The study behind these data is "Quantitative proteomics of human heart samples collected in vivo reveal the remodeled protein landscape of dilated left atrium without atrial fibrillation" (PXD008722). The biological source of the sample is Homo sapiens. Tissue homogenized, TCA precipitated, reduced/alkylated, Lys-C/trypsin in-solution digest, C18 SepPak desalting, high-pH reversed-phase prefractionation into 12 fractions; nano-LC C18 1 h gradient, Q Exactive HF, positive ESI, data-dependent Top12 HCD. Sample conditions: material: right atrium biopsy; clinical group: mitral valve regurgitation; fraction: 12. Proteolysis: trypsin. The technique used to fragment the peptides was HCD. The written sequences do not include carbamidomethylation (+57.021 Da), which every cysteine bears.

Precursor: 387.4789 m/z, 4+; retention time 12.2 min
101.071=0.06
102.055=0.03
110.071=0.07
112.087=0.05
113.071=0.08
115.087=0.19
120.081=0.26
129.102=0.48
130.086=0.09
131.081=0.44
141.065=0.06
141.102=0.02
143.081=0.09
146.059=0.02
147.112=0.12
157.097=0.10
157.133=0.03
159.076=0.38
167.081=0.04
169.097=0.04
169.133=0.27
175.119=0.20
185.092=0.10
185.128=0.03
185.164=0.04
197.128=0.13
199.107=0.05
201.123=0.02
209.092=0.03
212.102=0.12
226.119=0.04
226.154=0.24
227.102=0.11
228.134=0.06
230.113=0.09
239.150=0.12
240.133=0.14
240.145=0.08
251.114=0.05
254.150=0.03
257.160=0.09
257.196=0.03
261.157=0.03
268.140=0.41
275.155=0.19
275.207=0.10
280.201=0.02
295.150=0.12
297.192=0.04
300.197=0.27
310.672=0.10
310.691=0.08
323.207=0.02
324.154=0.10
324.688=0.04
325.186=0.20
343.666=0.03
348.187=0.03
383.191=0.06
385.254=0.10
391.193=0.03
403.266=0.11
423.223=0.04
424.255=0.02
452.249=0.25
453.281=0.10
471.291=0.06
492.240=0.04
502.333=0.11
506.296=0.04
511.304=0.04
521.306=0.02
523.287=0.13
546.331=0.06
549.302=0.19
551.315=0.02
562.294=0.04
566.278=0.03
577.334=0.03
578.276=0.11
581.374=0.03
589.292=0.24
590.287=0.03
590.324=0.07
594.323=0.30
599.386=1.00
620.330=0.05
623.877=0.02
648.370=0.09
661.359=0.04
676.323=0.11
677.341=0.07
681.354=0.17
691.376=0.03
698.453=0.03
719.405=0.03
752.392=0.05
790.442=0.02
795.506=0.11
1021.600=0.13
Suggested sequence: ASAAPKPEPVPVQKK
Estimated confidence: 0.99
Precursor mass error: -0.9 ppm; Backbone bonds with an ion: 11 of 14; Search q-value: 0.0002; Protein: Isoform 3 of PDZ and LIM domain protein 5 (PDLIM5, Q96HC4-3); Organism: Homo sapiens; Measured neutral mass: 1545.886 Da; Residues the ladder does not order: A1-S2, P5-K6, P7-E8
Ions assigned:
ion	m/z
imm. Q	101.071
imm. E	102.055
y(1)-H2O	129.102
y(1)-NH3	130.086
a(2)	131.081
b(2)-H2O	141.065
y(1)	147.112
b(2)	159.076
b(3)-H2O	212.102
b(3)	230.113
int AAP	240.133
y(2)-H2O	257.196
y(2)	275.207
int APK	297.192
y(5)++	300.197
int PKP	323.207
int PEP	324.154
int PVQ	325.186
y(3)-H2O	385.254
y(3)	403.266
int PEPV	423.223
int VPVQ	424.255
int PKPE	452.249
int PVQK	453.281
y(4)	502.333
y(9)++	511.304
int PVPVQ	521.306
b(11)++	523.287
int PKPEP	549.302
y(5)	599.386
y(11)++	623.877
int PKPEPV	648.370
y(6)	698.453
b(8)	752.392
y(7)	795.506
y(9)	1021.600